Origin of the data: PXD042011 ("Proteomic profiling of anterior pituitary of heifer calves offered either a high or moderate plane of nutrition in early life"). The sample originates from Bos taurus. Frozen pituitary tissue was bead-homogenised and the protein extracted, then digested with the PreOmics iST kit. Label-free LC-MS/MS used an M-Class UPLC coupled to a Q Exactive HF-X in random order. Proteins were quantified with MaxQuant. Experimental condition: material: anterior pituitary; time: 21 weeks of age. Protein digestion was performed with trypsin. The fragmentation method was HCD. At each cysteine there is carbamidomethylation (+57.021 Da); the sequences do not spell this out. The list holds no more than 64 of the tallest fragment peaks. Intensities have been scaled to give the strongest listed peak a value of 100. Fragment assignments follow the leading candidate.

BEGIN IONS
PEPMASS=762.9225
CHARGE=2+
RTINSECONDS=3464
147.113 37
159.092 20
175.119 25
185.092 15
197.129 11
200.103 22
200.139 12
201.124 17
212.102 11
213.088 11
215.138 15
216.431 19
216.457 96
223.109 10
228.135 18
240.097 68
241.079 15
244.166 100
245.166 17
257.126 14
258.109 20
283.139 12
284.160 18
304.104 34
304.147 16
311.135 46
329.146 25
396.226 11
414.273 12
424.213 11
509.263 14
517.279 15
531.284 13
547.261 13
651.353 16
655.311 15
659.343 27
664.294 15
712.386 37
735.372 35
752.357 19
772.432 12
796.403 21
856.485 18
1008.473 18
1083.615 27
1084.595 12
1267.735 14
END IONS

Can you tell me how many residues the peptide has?
It has 14 residues.

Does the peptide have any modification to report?
No, none to report.

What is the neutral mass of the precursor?
1523.830 Da; that is (m/z − 1.00728) times 2.

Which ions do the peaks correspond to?
y2 244.166
b2-18 240.097
b3-18 311.135
y1 147.113
y10 1083.615
b3 329.146
b2 258.109
y8 856.485
b6-18 651.353
b2-17 241.079
y12 1267.735
y4 414.273

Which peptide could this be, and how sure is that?
EQALNLNSQLGIPK (99%)

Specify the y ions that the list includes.
y1, y2, y4, y8, y10 and y12.

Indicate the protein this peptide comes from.
Bardet-Biedl syndrome 9 (BBS9, A0AAA9S9K9), residues 790 to 803.

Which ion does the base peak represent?
Assignment for m/z 244.166: y2, i.e. the last 2 residues (PK), charge 1+.